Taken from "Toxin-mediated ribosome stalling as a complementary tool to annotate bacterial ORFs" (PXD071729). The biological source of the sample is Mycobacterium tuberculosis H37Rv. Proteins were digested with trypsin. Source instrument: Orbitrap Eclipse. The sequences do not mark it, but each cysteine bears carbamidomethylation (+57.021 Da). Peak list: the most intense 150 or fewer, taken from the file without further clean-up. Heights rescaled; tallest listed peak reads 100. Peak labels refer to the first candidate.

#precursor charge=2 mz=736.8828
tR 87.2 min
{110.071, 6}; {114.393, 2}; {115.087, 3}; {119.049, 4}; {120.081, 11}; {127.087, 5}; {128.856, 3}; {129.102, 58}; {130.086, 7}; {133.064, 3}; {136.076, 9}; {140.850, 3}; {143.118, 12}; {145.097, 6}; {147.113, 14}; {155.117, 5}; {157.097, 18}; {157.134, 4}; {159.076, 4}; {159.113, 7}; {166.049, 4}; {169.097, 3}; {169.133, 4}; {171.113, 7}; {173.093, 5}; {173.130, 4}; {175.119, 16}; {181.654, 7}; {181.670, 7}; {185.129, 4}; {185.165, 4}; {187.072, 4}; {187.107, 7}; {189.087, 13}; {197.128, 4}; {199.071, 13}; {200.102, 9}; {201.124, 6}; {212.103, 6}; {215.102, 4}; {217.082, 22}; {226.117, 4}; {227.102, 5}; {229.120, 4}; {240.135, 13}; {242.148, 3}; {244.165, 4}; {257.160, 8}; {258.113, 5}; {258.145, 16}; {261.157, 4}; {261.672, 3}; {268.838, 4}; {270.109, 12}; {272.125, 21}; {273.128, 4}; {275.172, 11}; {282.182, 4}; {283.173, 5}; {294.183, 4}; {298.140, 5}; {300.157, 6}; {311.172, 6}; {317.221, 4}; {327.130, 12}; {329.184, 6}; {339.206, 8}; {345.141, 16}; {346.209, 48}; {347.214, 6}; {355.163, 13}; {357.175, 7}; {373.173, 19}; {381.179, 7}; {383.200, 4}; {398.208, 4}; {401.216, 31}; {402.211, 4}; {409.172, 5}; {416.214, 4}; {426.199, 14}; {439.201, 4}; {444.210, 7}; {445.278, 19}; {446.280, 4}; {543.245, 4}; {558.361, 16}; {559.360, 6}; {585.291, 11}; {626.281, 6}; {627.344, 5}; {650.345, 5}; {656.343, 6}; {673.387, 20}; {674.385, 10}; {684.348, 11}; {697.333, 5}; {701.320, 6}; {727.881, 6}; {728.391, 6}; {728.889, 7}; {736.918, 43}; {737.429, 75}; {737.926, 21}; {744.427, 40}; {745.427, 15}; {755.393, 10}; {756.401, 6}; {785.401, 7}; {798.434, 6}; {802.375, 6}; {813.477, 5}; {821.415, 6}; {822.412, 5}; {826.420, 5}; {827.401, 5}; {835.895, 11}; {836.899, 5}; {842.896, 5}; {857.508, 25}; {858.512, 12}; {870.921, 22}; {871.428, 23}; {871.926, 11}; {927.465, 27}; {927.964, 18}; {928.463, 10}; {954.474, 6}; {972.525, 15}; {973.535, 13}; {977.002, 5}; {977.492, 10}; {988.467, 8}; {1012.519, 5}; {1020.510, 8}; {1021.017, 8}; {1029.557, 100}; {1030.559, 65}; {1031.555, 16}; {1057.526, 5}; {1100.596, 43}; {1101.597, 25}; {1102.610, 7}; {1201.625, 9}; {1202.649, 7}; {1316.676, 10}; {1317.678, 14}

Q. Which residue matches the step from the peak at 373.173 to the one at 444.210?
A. Observed 71.037, residue mass 71.037, matched to alanine (A).

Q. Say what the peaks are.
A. 147.113 is y1, 275.172 is y2, 346.209 is y3, 445.278 is y4, 558.361 is y5, 673.387 is y6, 744.427 is y7, 857.508 is y8, 972.525 is y9, 1029.557 is y10, 1100.596 is y11, 1316.676 is y13, 157.097 is b2, 272.125 is b3, 373.173 is b4, 444.210 is b5, 130.086 is y1-NH3, 257.160 is y2-H2O, 258.145 is y2-NH3, 329.184 is y3-NH3, 355.163 is b4-H2O, 426.199 is b5-H2O, 129.102 is a2, 416.214 is a5, 727.881 is p-H2O 2+, 145.097 is int(TA-CO), 157.134 is int(LA-CO), 159.076 is int(AD-CO), 173.093 is int(TA), 185.129 is int(LA), 187.072 is int(AD), 187.107 is int(VD-CO), 189.087 is int(DT-CO), 199.071 is int(DT-H2O), 200.102 is int(AQ), 201.124 is int(DL-CO), 215.102 is int(VD), 217.082 is int(DT), 229.120 is int(DL), 300.157 is int(DLA), 345.141 is int(DTAG), 357.175 is int(AGDL), 273.128 is b3 iso1, 347.214 is y3 iso1, 446.280 is y4 iso1, 559.360 is y5 iso1, 674.385 is y6 iso1, 745.427 is y7 iso1, 858.512 is y8 iso1, 973.535 is y9 iso1, 1030.559 is y10 iso1, 1031.555 is y10 iso2, 1101.597 is y11 iso1, 1317.678 is y13 iso1

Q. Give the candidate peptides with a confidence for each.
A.
1) GVDTAGDLADLVAQK - 99%
Likely also present: GISVLGDRPPMVSVTNADPER (3+, m/z 737.38): 171.113 is b2, 175.119 is y1, 401.216 is y3, 701.320 is y6, 802.375 is y7, 988.467 is y9